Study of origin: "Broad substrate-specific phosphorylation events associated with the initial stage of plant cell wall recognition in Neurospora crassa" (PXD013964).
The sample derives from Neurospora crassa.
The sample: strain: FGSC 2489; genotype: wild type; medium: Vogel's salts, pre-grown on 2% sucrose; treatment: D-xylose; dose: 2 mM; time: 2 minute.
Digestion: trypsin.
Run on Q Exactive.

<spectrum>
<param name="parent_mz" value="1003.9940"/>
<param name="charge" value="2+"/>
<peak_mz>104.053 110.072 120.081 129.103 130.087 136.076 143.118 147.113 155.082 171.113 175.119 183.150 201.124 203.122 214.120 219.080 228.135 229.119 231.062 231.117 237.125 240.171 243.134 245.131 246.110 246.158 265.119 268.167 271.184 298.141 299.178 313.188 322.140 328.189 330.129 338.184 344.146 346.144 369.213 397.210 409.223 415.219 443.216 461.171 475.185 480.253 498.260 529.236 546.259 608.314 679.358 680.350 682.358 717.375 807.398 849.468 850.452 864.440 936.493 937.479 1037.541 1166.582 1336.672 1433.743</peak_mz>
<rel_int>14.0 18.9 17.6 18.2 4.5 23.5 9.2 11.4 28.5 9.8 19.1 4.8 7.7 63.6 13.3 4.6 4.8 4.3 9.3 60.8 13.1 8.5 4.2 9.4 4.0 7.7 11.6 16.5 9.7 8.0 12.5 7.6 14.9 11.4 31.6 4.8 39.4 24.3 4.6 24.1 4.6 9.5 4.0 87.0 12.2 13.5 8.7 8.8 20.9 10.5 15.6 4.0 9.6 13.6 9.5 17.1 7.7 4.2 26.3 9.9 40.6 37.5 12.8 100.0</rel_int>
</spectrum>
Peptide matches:
* MVDDIPGIETSGLAQAYAR [0.99]
Modified residues: none
Formula: C86H139N23O30S
Monoisotopic mass: 2005.9779 Da
Error: -2.2 ppm
Matched intensity: 73%
Backbone bonds with an ion: 15 of 18
From protein: Bifunctional purine biosynthesis protein (ad-5, Q7SDI1)
Organism: Neurospora crassa
Order not shown by the fragments: M1-V2, G7-I8, G12-L13
Fragment matches: y1 (175.12), y2 (246.16), y3 (409.22), y4 (480.25), y5 (608.31), y6 (679.36), y8 (849.47), y9 (936.49), y10 (1037.54), y11 (1166.58), y13 (1336.67), y14 (1433.74), y14(2+) (717.38), b2 (231.12), b3 (346.14), b4 (461.17), a2 (203.12), int(GI-CO) (143.12), int(PG) (155.08), int(GI) (171.11), int(DI-CO) (201.12), int(DI) (229.12), int(DD) (231.06), int(IE) (243.13), int(TSG) (246.11), int(IPG) (268.17), int(LAQ) (313.19), int(VDD) (330.13), int(DDI) (344.15), int(PGIE) (397.21), int(VDDI) (443.22), int(PGIET) (498.26), imm. M (104.05), imm. Y (136.08)